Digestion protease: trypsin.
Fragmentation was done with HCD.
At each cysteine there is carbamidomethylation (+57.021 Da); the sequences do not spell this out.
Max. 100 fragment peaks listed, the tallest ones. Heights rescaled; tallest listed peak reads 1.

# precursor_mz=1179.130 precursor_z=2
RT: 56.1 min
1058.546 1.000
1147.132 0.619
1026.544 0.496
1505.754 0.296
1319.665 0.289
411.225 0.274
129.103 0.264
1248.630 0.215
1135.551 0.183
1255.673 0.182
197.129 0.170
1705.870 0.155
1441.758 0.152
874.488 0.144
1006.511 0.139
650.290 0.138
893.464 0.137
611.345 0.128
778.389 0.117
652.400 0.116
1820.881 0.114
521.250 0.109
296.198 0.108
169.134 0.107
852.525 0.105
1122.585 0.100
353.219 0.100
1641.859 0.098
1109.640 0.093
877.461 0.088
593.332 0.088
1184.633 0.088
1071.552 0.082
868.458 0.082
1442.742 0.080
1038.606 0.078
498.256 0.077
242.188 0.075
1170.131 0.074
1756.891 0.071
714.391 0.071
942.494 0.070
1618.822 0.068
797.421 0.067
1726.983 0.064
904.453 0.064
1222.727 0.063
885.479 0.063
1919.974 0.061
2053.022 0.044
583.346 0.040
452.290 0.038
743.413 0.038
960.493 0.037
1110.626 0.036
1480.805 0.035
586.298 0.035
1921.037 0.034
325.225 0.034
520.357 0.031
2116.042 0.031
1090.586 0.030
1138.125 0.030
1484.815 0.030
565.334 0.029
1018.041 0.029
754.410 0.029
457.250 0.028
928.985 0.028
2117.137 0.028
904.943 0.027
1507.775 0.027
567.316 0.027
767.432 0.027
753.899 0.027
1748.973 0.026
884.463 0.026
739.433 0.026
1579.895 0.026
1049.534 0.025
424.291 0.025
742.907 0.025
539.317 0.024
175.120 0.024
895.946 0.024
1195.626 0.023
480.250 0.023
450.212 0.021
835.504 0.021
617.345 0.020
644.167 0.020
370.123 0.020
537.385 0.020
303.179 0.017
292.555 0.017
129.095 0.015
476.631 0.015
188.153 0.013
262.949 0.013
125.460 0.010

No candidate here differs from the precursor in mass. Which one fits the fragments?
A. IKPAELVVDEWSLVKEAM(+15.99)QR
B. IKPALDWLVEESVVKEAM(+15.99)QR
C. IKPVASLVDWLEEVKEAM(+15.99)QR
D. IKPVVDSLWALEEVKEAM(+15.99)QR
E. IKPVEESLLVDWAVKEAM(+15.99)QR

D, IKPVVDSLWALEEVKEAM(+15.99)QR. For the b and y ions, the match counts are 16 for A, 14 for B, 20 for C, 30 for D and 16 for E.

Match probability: 0.99
Annotated peaks: y18^2 (1058.55), parent-CH4SO^2 (1147.13), y18-CH4SO^2 (1026.54), y12 (1505.75), y11 (1319.67), int(PVVD) (411.23), y10 (1248.63), y9 (1135.55), y11-CH4SO (1255.67), int(PV) (197.13), y14 (1705.87), y12-CH4SO (1441.76), y8 (1006.51), y5 (650.29), int(PVVDSL) (611.35), y6 (778.39), b6 (652.40), y15 (1820.88), y4 (521.25), int(PVV) (296.20), int(PV-CO) (169.13), b8 (852.53), y19^2 (1122.59), y14-CH4SO (1641.86), b10 (1109.64), y7 (877.46), y10-CH4SO (1184.63), y9-CH4SO (1071.55), b9 (1038.61), int(PVVDS) (498.26), b2 (242.19), parent-H2O^2 (1170.13), y15-CH4SO (1756.89), y6-CH4SO (714.39), y13 (1618.82), b11 (1222.73), y16 (1919.97), y16^2 (960.49), b13 (1480.81), y5-CH4SO (586.30), int(KPV) (325.23), b5-NH3 (520.36), y18 (2116.04), y19-CH4SO^2 (1090.59), y4-CH4SO (457.25), b7 (739.43), b14 (1579.90), y18-H2O^2 (1049.53), int(KPVV) (424.29), y1 (175.12), y3 (450.21), b8-NH3 (835.50), b5 (537.39), y2 (303.18)